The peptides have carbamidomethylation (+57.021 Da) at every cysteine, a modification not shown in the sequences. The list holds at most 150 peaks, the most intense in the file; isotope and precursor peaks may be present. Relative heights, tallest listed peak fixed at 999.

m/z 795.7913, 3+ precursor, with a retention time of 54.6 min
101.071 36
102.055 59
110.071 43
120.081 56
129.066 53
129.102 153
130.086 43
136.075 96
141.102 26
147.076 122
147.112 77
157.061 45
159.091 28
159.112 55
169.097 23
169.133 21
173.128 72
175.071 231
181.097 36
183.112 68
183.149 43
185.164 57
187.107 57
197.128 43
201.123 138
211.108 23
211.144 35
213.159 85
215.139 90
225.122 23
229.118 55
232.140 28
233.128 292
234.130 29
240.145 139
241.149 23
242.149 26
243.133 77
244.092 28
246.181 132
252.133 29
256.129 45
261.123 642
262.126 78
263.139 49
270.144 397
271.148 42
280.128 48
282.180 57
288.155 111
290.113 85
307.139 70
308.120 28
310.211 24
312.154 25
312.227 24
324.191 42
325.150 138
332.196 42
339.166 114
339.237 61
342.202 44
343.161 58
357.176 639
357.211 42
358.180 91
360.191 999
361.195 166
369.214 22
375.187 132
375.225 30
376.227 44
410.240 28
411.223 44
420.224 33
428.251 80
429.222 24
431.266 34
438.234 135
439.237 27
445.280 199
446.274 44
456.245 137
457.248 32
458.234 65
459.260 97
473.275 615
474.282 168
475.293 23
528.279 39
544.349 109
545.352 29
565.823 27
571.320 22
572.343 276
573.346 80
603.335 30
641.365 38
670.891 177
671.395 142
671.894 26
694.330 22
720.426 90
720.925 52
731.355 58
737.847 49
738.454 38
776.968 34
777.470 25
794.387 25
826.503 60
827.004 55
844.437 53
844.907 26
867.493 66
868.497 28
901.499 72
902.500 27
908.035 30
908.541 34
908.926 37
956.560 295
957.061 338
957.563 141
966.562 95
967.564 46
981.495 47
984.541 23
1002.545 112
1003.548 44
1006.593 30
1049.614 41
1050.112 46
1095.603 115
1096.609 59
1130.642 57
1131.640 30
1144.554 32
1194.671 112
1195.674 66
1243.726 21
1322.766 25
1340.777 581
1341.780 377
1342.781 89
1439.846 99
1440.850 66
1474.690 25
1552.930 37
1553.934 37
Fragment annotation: 101.071 -> imm. Q | 102.055 -> imm. E | 129.102 -> y1-H2O+ | 130.086 -> y1-NH3+ | 136.075 -> imm. Y | 147.076 -> a2+ | 147.112 -> y1+ | 157.061 -> b2-H2O+ | 175.071 -> b2+ | 246.181 -> y2+ | 270.144 -> b3-H2O+ | 271.148 -> b3-H2O+ isotope | 288.155 -> b3+ | 310.211 -> int IVP | 312.227 -> int VIV | 339.237 -> int PLK | 357.176 -> b4-H2O+ | 357.211 -> y3-H2O+ | 358.180 -> b4-H2O+ isotope | 360.191 -> int VPY | 361.195 -> int VPY isotope | 375.187 -> b4+ | 375.225 -> y3+ | 456.245 -> b5-H2O+ | 457.248 -> b5-H2O+ isotope | 459.260 -> int VPYV | 473.275 -> int PYVI | 474.282 -> int PYVI isotope | 475.293 -> int YVIV | 565.823 -> y10++ | 572.343 -> int PYVIV | 573.346 -> int PYVIV isotope | 603.335 -> y5+ | 670.891 -> y12++ | 671.395 -> y12++ isotope | 671.894 -> y12++ 2nd isotope | 720.426 -> y13++ | 720.925 -> y13++ isotope | 776.968 -> y14++ | 777.470 -> y14++ isotope | 826.503 -> y15++ | 827.004 -> y15++ isotope | 901.499 -> y8+ | 902.500 -> y8+ isotope | 908.035 -> y16++ | 908.541 -> y16++ isotope | 984.541 -> y9-H2O+ | 1002.545 -> y9+ | 1003.548 -> y9+ isotope | 1049.614 -> y19++ | 1050.112 -> y19++ isotope | 1130.642 -> y10+ | 1131.640 -> y10+ isotope | 1243.726 -> y11+ | 1322.766 -> y12-H2O+ | 1340.777 -> y12+ | 1341.780 -> y12+ isotope | 1342.781 -> y12+ 2nd isotope | 1439.846 -> y13+ | 1440.850 -> y13+ isotope | 1552.930 -> y14+ | 1553.934 -> y14+ isotope
Likeliest peptide: SSLSVPYVIVPLKTGLQEVEVK
Assignment confidence: 99%
Other candidates: none in contention
Modifications: none | Formula: C110H185N25O33 | Monoisotopic mass: 2384.3567 Da | Explained intensity: 56% | Backbone bonds with an ion: 16 of 21 | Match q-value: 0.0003 | Source protein: Complement C3 (C3, P01024) | Order not fixed by the main ion series: V5-P6, G15-Q17, E18-V19

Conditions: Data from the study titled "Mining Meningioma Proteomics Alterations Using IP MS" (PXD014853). Organism(s): Homo sapiens. Interaction partners of Annexin A2 (ANXA2) were sought in meningioma brain tumor tissue by immunoprecipitation with an ANXA2-specific antibody followed by LC-MS/MS. This belongs to a larger proteomics study of meningioma grades versus non-tumor controls. Experimental condition: material: brain tumor tissue lysate; treatment: immunoprecipitation with anti-ANXA2 antibody; extract: ANXA2 immunoprecipitate, SDS-PAGE separated. Digested with trypsin. Mass spectrometer Q Exactive, fragmentation HCD.